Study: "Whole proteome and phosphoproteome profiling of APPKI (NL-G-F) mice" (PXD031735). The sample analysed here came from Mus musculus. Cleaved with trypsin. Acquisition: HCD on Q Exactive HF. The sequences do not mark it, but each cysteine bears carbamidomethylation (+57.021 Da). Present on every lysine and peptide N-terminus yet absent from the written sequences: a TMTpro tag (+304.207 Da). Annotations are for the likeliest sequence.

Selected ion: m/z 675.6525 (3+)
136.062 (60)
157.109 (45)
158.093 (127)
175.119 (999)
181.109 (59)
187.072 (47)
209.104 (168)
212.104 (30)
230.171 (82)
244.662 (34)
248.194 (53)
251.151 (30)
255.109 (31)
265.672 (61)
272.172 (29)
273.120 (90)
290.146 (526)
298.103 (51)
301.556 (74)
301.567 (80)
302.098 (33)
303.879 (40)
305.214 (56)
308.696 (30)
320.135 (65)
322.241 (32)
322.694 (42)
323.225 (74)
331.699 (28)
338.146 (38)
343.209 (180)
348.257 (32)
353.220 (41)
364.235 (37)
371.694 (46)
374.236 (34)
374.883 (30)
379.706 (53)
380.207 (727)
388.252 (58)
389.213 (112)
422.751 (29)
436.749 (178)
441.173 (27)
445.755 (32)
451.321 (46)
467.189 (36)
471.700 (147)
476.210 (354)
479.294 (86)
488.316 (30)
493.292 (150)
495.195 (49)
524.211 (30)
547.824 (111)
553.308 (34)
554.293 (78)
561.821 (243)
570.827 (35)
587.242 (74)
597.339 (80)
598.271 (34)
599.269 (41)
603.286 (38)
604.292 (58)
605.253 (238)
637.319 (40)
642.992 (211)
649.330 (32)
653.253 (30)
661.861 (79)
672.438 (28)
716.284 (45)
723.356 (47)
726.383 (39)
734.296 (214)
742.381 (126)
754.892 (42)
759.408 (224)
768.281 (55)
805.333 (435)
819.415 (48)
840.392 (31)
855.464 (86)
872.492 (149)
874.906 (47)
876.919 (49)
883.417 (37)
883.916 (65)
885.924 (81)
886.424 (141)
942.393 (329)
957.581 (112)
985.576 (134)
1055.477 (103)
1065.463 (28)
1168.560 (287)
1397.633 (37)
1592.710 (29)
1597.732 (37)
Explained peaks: y_1 +R at 175.12, y_2 +D at 290.15, y_4 +GE at 476.21, y_5 +E at 605.25, y_6 +E at 734.30, y_7 +A at 805.33, y_8 +H at 942.39, y_8(2+) at 471.70, y_9 +I at 1055.48, y_10 +L at 1168.56, y_12 +ND at 1397.63, y_1-18 at 157.11, y_1-17 at 158.09, y_2-17 at 273.12, y_5-18 at 587.24, y_6-18 at 716.28, b_2-98(2+) at 265.67, b_3-98(2+) at 322.69, b_4-98 at 759.41, b_4-98(2+) at 380.21, b_5-98 at 872.49, b_5-98(2+) at 436.75, b_6-98 at 985.58, b_6-98(2+) at 493.29, b_7-98(2+) at 561.82, b_8-98(2+) at 597.34, b_8-18(2+) at 637.32, b_9-98(2+) at 661.86, b_10-98(2+) at 726.38, b_11-98(2+) at 754.89, b_12-98(2+) at 819.42, precursor-98(3+) at 642.99, HA-28 internal at 181.11, EG internal at 187.07, HA internal at 209.10, IH internal at 251.15, GED internal at 302.10, HAE-18 internal at 320.14, HAE internal at 338.15, LIH internal at 364.24, HAEE internal at 467.19, intact tag at 305.21
Putative peptide: S[+79.9663]RNDLIHAEEGEDR
Reliability: 0.99
Mods: phosphorylation on S1 | Theoretical neutral mass: 2023.9285 Da | Precursor error: +3.5 ppm | Matched intensity: 69% | Protein match: Voltage-dependent N-type calcium channel subunit alpha-1B (Cacna1b, O55017) | Protein positions: 424-437 | Protein's organism: Mus musculus | Precursor neutral mass: 2023.936 Da | Order taken from the database: S1-R2, N3-D4, G11-E12